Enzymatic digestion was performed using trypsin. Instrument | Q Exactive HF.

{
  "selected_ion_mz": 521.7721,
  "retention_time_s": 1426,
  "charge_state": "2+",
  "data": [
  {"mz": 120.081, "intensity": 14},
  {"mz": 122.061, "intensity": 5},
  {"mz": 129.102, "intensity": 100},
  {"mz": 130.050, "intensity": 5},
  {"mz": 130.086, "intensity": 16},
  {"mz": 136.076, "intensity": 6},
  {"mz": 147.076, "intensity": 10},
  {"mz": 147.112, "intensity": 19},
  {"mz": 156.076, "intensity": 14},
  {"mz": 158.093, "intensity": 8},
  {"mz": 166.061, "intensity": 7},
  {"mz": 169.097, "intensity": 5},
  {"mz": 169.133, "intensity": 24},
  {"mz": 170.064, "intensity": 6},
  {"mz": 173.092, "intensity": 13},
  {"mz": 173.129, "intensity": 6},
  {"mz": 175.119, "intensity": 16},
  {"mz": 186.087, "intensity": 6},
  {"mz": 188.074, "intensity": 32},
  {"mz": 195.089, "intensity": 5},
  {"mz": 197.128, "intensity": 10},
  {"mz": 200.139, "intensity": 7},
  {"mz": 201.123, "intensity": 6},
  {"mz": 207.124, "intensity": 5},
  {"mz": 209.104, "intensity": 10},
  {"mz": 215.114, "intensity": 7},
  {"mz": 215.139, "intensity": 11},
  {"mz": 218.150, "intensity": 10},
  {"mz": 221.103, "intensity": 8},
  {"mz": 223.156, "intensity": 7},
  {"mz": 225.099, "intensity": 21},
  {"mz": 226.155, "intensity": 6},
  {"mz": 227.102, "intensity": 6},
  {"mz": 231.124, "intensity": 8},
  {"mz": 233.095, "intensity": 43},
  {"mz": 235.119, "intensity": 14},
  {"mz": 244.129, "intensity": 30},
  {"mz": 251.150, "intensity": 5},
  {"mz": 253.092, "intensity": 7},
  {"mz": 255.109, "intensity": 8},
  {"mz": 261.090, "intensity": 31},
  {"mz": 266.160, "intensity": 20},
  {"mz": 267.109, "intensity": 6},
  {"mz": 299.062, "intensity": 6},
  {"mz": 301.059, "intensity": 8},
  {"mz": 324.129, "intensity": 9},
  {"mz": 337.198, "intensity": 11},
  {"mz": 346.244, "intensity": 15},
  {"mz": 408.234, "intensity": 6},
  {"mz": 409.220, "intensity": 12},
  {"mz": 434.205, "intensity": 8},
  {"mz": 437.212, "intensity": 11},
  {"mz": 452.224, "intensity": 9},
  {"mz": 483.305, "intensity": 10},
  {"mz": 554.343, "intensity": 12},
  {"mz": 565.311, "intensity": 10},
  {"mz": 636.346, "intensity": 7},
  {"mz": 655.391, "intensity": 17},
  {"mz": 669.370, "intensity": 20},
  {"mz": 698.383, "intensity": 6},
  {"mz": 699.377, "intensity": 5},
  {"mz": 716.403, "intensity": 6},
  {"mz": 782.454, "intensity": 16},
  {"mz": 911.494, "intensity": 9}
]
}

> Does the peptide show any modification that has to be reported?
The answer is no.

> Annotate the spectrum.
147.112 -> y1 | 218.150 -> y2 | 346.244 -> y3 | 483.305 -> y4 | 554.343 -> y5 | 669.370 -> y6 | 782.454 -> y7 | 911.494 -> y8 | 261.090 -> b2 | 129.102 -> y1-H2O | 130.086 -> y1-NH3 | 200.139 -> y2-H2O | 201.123 -> y2-NH3 | 233.095 -> a2 | 324.129 -> DAH internal | 337.198 -> AHK internal | 408.234 -> AHKA internal | 437.212 -> IDAH internal | 452.224 -> DAHK internal

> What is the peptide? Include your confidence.
MEIDAHKAK (0.99)

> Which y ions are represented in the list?
y1, y2, y3, y4, y5, y6, y7 and y8.

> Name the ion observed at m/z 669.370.
mz=669.370; ion=y6; description=the last 6 residues (DAHKAK), charge 1+

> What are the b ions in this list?
b2.